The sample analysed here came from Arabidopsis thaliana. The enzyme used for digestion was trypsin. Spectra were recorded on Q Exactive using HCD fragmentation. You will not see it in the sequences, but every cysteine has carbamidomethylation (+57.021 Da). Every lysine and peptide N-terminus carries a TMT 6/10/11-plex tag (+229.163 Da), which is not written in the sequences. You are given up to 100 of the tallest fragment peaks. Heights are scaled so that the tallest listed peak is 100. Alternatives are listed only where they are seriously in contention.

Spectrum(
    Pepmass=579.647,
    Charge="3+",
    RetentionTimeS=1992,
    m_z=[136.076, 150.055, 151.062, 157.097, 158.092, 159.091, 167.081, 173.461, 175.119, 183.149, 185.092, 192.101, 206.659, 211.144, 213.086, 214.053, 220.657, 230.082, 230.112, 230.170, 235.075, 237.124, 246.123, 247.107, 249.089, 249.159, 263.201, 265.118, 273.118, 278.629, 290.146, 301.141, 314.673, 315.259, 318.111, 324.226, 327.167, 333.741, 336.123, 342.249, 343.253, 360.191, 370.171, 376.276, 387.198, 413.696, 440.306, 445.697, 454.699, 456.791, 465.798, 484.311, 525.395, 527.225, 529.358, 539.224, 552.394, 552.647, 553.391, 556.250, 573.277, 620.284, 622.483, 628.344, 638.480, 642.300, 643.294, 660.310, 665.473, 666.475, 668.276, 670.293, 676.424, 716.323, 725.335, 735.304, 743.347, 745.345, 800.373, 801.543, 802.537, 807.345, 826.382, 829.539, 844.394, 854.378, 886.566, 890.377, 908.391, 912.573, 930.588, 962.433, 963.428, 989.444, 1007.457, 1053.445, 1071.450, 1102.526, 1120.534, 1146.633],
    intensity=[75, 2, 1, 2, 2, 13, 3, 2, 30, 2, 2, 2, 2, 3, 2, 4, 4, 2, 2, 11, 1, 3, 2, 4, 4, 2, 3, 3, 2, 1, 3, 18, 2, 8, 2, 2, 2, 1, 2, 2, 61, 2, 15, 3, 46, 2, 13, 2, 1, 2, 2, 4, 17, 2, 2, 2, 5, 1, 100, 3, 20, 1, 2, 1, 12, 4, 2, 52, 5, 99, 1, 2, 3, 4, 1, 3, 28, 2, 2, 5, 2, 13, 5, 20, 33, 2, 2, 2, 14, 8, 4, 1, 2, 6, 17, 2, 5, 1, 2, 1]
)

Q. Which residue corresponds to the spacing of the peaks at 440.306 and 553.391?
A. Observed 113.085, residue mass 113.084, matched to leucine or isoleucine (L/I).

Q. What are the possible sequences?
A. LPILYTM[Oxidation]SWPDR - almost certain

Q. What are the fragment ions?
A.
175.12 → y1
290.15 → y2
387.20 → y3
573.28 → y4
660.31 → y5
807.35 → y6
908.39 → y7
454.70 → y7^2+
1071.45 → y8
343.25 → b1
440.31 → b2
553.39 → b3
666.48 → b4
829.54 → b5
930.59 → b6
158.09 → y1-17
273.12 → y2-17
370.17 → y3-17
556.25 → y4-17
278.63 → y4-17^2+
642.30 → y5-18
743.35 → y6-64
844.39 → y7-64
890.38 → y7-18
445.70 → y7-18^2+
1007.46 → y8-64
1053.45 → y8-18
527.23 → y8-18^2+
1120.53 → y9-64
912.57 → b6-18
1146.63 → b8-18
315.26 → a1
525.40 → a3
638.48 → a4
801.54 → a5
183.15 → int. PI-28
185.09 → int. PD-28
211.14 → int. PI
213.09 → int. PD
235.08 → int. M[Oxidation]S
237.12 → int. YT-28
247.11 → int. YT-18
249.09 → int. TM[Oxidation]
265.12 → int. YT
318.11 → int. TM[Oxidation]S-18
324.23 → int. PIL
336.12 → int. TM[Oxidation]S
136.08 → immonium Y
159.09 → immonium W
230.17 → tag ion

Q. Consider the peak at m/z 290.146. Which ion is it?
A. The peak at m/z 290.146 comes from y2, that is, the last 2 residues (DR), charge 1+.

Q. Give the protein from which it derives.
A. 1-deoxy-D-xylulose 5-phosphate reductoisomerase, chloroplastic (DXR, Q9XFS9), residues 347 to 358; number of other genes with the same peptide: 4.

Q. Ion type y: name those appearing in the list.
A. y1, y2, y3, y4, y5, y6, y7 and y8.

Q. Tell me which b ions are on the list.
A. b1, b2, b3, b4, b5 and b6.